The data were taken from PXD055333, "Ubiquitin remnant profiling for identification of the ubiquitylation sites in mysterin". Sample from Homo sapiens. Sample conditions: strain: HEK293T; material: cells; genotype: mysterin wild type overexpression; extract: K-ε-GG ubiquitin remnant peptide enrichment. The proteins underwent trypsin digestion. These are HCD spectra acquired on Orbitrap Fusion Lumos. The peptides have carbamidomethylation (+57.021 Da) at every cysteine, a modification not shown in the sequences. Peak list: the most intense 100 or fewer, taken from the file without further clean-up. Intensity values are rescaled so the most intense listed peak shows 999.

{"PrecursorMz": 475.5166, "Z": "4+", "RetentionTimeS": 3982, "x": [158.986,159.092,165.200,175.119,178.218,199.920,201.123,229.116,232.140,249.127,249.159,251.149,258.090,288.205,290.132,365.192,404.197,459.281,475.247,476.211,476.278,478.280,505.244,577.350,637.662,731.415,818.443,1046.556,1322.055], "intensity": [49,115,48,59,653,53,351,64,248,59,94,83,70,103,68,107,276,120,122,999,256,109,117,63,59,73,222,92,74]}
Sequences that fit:
#1 LHNLVYLDLSSNK[GG]IR (fairly high)
#2 LHNLVYLDLSSNK[GG]LR (very low)
PTMs: a diglycine remnant of ubiquitin on K13
Formula: C84H139N25O25
Theoretical neutral mass: 1898.0374 Da
Explained intensity: 19%
Measured neutral mass: 1898.037 Da
Order not shown by the fragments: L1-H2, Y6-L7, D8-L9, S11-K13
Fragment matches, taking the likeliest candidate: 175.119: y1, 251.149: b2, 288.205: y2, 365.192: b3, 478.280: b4, 577.350: b5, 731.415: y5, 818.443: y6, 1046.556: y8